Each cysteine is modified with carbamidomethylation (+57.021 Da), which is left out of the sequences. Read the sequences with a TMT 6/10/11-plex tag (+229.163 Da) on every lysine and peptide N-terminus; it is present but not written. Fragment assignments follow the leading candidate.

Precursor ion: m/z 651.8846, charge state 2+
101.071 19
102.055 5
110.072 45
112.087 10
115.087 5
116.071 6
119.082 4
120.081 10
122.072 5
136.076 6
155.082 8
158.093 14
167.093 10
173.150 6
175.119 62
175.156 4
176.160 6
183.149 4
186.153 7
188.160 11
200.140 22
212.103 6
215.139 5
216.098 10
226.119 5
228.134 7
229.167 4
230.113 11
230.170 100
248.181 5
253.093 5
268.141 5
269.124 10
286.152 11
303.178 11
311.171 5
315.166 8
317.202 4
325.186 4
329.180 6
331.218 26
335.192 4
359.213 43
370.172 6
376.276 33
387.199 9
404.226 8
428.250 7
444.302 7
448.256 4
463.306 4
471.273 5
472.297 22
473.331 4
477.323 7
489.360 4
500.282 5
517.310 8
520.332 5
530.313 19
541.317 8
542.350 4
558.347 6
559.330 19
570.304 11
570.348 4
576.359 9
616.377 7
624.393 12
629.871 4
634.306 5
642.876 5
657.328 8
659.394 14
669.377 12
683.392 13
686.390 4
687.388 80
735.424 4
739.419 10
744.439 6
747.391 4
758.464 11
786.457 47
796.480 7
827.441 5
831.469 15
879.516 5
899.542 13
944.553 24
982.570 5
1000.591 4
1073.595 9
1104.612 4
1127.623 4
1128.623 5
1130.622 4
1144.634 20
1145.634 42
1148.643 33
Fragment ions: 101.07 -> imm Q; 102.06 -> imm E; 112.09 -> imm R-NH3; 158.09 -> y1-NH3; 175.12 -> y1; 230.17 -> whole tag; 286.15 -> y2-NH3; 303.18 -> y2; 311.17 -> LSQ-H2O internal; 315.17 -> SQV internal; 329.18 -> LSQ internal; 331.22 -> a1; 359.21 -> b1; 387.20 -> y3-NH3; 404.23 -> y3; 428.25 -> LSQV internal; 444.30 -> a2; 472.30 -> b2; 500.28 -> y4-NH3; 517.31 -> y4; 541.32 -> b3-H2O; 559.33 -> b3; 616.38 -> y5; 642.88 -> parent-H2O++; 659.39 -> a4; 669.38 -> b4-H2O; 687.39 -> b4; 744.44 -> y6; 758.46 -> a5; 786.46 -> b5; 831.47 -> y7; 899.54 -> b6; 944.55 -> y8; 982.57 -> b7-H2O; 1000.59 -> b7
Suggested sequence: ELSQVLTQR (prob. 99%)
Mods: only the fixed ones | Chemical formula: C53[13C]4H100N15[15N]O18 | Theoretical neutral mass: 1301.7506 Da | Precursor mass error: +3.1 ppm | Intensity explained: 54% | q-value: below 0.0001 | Source protein: F-actin-capping protein subunit beta (Capzb, P47757) | Residues: 261-269 | Species: Mus musculus | Observed mass: 1301.755 Da | Order taken from the database: none

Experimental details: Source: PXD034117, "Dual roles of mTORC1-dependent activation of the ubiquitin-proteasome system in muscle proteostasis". Biological source: Mus musculus. Recorded for this sample: material: skeletal muscle. Digested with trypsin. Tandem mass spectra were obtained on Q Exactive HF.